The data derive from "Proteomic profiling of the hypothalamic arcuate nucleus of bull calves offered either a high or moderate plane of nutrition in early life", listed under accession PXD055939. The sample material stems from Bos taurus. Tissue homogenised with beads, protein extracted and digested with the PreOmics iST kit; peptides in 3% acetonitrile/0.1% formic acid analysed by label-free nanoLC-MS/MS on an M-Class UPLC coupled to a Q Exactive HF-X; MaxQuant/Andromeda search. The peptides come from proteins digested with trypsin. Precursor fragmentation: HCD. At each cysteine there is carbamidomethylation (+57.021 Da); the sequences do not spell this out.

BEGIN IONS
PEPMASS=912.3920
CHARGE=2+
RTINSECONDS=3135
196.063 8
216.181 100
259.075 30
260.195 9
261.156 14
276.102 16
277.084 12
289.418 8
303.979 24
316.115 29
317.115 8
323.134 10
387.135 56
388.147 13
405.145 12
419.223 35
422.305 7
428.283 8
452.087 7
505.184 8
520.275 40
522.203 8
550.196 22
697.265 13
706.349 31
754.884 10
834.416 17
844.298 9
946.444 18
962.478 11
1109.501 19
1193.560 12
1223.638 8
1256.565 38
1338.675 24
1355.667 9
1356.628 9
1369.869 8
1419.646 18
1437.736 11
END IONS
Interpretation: EM[Oxidation]QYFM[Oxidation]QQWTGTNK (very strong)
Mods: oxidation on M2 and oxidation on M6; Molecular formula: C79H114N20O26S2; Calculated mass: 1822.7655 Da; Bonds covered: 10 of 13; Neutral mass: 1822.769 Da
Ion assignments: 387.135 [b3-H2O], 520.275 [y5], 1256.565 [y10], 419.223 [y4], 706.349 [y6], 259.075 [b2-H2O], 550.196 [b4-H2O], 1109.501 [y9], 1419.646 [y11], 834.416 [y7], 276.102 [internal M[Oxidation]Q], 261.156 [y2], 697.265 [b5-H2O], 277.084 [b2], 405.145 [b3], 962.478 [y8], 844.298 [b6-H2O]